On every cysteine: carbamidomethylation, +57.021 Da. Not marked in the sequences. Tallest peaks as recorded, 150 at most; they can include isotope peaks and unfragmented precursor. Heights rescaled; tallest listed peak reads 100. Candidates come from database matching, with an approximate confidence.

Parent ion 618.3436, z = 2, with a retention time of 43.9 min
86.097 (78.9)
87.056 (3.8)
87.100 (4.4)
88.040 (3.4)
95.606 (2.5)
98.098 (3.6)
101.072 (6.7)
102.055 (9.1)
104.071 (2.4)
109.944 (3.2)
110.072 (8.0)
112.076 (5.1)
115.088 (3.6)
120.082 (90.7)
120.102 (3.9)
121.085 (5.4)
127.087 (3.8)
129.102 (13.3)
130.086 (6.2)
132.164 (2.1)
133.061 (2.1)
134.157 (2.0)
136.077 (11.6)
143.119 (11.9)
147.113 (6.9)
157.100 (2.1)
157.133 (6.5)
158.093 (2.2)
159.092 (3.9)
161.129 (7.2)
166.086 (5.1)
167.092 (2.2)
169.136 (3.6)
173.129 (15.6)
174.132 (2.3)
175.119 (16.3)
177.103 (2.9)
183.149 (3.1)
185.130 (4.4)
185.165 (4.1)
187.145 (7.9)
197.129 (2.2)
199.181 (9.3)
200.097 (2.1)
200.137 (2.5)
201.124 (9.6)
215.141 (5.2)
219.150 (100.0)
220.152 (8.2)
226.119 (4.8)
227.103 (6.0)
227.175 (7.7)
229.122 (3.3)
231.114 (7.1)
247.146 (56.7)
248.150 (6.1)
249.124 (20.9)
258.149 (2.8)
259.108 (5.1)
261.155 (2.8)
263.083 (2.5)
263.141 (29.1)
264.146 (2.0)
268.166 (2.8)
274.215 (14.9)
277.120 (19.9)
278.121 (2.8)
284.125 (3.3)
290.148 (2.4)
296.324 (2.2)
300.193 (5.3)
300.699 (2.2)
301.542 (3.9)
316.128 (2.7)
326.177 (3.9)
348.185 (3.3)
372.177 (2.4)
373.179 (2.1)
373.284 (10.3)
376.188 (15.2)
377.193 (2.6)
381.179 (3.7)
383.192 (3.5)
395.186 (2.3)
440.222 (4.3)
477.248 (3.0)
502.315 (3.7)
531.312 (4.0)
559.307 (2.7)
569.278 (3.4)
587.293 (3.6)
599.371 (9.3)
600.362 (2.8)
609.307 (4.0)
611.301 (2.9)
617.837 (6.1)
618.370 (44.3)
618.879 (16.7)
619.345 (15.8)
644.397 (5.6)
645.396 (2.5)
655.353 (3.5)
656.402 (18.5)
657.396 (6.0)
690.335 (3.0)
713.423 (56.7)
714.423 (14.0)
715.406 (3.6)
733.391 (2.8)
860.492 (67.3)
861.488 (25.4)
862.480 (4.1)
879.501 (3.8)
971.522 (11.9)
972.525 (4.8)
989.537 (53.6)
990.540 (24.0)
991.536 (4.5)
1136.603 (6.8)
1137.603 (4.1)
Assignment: unidentified
Observed mass: 1234.673 Da

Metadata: Species sampled: Homo sapiens. Experimental condition: material: kidney biopsy, formalin-fixed paraffin-embedded; clinical group: focal segmental glomerulosclerosis (children). The peptides result from digestion with trypsin. Precursors were fragmented using HCD; instrument: Q Exactive HF.